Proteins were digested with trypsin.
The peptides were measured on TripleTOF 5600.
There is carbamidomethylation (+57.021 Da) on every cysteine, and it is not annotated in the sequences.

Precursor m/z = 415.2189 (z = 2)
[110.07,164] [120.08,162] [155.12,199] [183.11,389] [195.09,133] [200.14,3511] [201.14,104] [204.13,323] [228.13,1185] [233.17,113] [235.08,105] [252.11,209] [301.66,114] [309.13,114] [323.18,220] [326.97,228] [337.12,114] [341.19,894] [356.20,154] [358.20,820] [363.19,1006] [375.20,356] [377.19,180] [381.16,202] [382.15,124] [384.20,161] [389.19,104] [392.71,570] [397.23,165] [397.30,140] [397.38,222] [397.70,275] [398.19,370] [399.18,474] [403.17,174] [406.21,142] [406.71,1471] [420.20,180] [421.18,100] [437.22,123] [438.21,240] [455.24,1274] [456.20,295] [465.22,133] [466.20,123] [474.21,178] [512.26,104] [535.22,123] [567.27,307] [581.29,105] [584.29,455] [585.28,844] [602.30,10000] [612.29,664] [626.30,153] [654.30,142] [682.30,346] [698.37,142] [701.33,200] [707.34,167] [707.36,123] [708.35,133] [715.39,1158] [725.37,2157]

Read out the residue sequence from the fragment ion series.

In neutral form, the 2+ precursor at m/z 415.2189 has a mass of 828.423 Da.

y ions read from the C-terminal end; the starting point is water plus a proton (19.018):
y2 204.13: +185.11 = a gap that may be G + K (this step gives no order)
y3 341.19: +137.06 = H
y4 455.24: +114.05 = N
y5 602.30: +147.06 = F
y6 715.39: +113.09 = L/I
Intact peptide (MH+) less the final y ion: 114.04 = N

b ladder, starting at 1.007 for a proton, read from the N-terminus:
b2 228.13: +227.12 = a gap that may be A + R, or L/I + N, or Q + V (this step gives no order)
b3 375.20: +147.07 = F
b5 626.30: +251.10 = a gap that may be H + N (this step gives no order)
What is left from the last b ion to MH+ less water: 185.12 = a gap that may be G + K (this step gives no order)

Combined: NLFNH<185.11>. These steps give only the mass of each gap. L stands for leucine or isoleucine, which have the same mass.

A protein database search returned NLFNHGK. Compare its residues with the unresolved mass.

The gap of 185.11 is GK, calculated 185.116.
The peptide's calculated mass is 828.424 Da.

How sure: almost certain
Fragment annotation: 204.13 is y_2 | 341.19 is y_3 | 455.24 is y_4 | 602.30 is y_5 | 301.66 is y_5²⁺ | 715.39 is y_6 | 358.20 is y_6²⁺ | 228.13 is b_2 | 375.20 is b_3 | 626.30 is b_5 | 323.18 is y_3-H2O | 437.22 is y_4-H2O | 438.21 is y_4-NH3 | 585.28 is y_5-NH3 | 698.37 is y_6-NH3 | 200.14 is a_2 | 406.21 is precursor-H2O²⁺ | 406.71 is precursor-NH3²⁺ | 195.09 is int HG | 252.11 is int NH | 399.18 is int FNH | 456.20 is int FNHG | 512.26 is int LFNH | 110.07 is Imm-H | 120.08 is Imm-F